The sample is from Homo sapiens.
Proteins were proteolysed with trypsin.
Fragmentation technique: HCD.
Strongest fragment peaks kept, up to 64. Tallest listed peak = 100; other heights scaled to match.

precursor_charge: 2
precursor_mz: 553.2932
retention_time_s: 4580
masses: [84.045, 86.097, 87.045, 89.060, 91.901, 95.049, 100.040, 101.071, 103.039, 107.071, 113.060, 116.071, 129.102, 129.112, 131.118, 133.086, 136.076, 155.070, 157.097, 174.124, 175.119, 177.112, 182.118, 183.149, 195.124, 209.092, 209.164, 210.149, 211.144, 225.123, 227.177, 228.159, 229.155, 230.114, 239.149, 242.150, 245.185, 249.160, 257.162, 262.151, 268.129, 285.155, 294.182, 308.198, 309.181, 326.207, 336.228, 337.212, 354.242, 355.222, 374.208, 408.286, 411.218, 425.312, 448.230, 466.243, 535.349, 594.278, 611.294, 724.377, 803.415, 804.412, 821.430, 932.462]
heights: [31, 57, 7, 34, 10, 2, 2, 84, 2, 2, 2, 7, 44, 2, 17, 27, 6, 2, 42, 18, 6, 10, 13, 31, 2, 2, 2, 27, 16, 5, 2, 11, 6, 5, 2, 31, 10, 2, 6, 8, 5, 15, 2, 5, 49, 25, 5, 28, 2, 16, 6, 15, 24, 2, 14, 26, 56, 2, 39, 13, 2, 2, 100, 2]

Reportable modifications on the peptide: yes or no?
Yes, the peptide is modified: carbamylation on the N-terminus.

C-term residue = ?
R = arginine.

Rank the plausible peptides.
[+43.0058]-LQPIYWSR - confident, 99%

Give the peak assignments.
84.045 (immonium Q-NH3), 86.097 (immonium L/I), 101.071 (immonium Q), 129.102 (a1), 129.112 (immonium R), 136.076 (immonium Y), 157.097 (b1), 175.119 (y1), 257.162 (a2), 262.151 (y2), 268.129 (b2-NH3), 285.155 (b2), 374.208 (int(PIY)), 411.218 (y6++), 448.230 (y3), 466.243 (y7-H2O++), 611.294 (y4), 724.377 (y5), 803.415 (y6-H2O), 821.430 (y6), 932.462 (y7-NH3)

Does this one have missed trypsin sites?
Count: 0.